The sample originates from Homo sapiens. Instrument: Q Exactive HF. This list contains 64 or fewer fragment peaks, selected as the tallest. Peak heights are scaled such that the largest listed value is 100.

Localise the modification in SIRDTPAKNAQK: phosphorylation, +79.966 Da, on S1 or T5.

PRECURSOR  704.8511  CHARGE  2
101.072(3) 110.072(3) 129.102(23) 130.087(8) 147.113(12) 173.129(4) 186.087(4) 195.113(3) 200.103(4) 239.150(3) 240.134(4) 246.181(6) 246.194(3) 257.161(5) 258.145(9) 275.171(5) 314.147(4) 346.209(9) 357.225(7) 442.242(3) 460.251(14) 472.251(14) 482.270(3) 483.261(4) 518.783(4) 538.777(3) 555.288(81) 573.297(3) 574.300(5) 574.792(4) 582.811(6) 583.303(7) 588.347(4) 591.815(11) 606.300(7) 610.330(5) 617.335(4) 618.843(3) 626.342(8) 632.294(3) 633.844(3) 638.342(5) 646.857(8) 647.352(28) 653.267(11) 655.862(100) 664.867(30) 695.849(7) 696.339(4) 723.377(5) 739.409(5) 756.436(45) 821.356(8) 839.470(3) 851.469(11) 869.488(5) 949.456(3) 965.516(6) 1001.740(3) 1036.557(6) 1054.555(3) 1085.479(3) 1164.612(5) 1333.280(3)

Site = T5; peptide = SIRDT[+79.9663]PAKNAQK. The ion evidence from b(3) at 357.225 and b(4) at 472.251 matches a modified T5 and not a modification on S1.

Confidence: confident
Marked peaks: y(1) 147.113, y(2) 275.171, y(3) 346.209, y(4) 460.251, y(5) 588.347, y(7) 756.436, b(3) 357.225, b(4) 472.251, b(5) 653.267, b(7) 821.356, b(8) 949.456, y(1)-H2O 129.102, y(1)-NH3 130.087, y(2)-H2O 257.161, y(2)-NH3 258.145, y(4)-H2O 442.242, y(7)-NH3 739.409, y(8)-H3PO4 839.470, b(5)-H3PO4 555.288, b(7)-H3PO4 723.377, b(8)-H3PO4 851.469, b(9)-H3PO4 965.516, b(9)-H3PO4++ 483.261, b(10)-H3PO4 1036.557, b(10)-H3PO4++ 518.783, b(11)-H3PO4 1164.612, b(11)-H3PO4++ 582.811, a(2) 173.129, precursor-H3PO4++ 655.862, precursor-H2O++ 695.849, precursor-NH3++ 696.339, internal NA 186.087, internal AQ 200.103, internal NAQ 314.147, internal PAKNA 482.270, internal PAKNAQ 610.330, imm(Q) 101.072, b(11)-H3PO4++ isotope 583.303